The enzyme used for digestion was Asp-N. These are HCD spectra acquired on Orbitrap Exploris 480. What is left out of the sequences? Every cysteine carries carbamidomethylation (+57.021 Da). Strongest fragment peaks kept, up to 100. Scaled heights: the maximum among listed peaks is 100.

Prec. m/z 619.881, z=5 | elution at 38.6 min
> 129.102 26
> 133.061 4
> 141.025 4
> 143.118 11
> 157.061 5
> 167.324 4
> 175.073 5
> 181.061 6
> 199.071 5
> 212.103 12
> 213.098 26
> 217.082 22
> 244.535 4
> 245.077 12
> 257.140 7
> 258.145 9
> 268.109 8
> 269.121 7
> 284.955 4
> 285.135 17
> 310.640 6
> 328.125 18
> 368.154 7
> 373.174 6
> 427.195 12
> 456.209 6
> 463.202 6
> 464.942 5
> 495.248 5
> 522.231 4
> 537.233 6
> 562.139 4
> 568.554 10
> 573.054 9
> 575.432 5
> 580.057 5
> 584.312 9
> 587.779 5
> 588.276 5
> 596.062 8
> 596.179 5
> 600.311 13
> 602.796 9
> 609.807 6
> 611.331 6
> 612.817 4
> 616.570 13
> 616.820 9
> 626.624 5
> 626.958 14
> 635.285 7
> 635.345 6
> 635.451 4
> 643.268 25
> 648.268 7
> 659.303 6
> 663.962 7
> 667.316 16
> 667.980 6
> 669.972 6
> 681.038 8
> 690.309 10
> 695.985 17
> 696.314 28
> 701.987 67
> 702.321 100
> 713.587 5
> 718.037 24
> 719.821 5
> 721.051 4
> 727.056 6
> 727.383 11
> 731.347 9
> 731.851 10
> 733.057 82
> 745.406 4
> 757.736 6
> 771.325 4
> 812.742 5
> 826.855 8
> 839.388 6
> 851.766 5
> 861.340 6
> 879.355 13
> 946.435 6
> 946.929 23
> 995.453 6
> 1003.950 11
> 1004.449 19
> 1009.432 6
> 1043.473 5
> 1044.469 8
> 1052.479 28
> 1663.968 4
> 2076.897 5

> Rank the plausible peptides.
DEKM(+15.99)QSSGIPNGGHIRQESQEQSEVDHG - 0.99

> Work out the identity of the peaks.
213.098 y2; 217.082 a2; 245.077 b2; 258.145 SGI internal; 328.125 y3; 368.154 b6²⁺; 373.174 b3; 427.195 y4; 456.209 b4-CH4SO; 463.202 PNGGH internal; 643.268 y6; 648.268 b5; 701.987 y19³⁺; 702.321 y19³⁺ isotope; 771.325 y7; 861.340 b8-H2O; 879.355 b8; 946.929 y17²⁺; 1003.950 y18²⁺; 1004.449 y18²⁺ isotope; 1043.473 y19-H2O²⁺; 1052.479 y19²⁺

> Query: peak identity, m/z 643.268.
The m/z 643.268 peak is y6, meaning the last 6 residues (SEVDHG), charge 1+.

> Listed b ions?
b2, b3, b5, b6 and b8.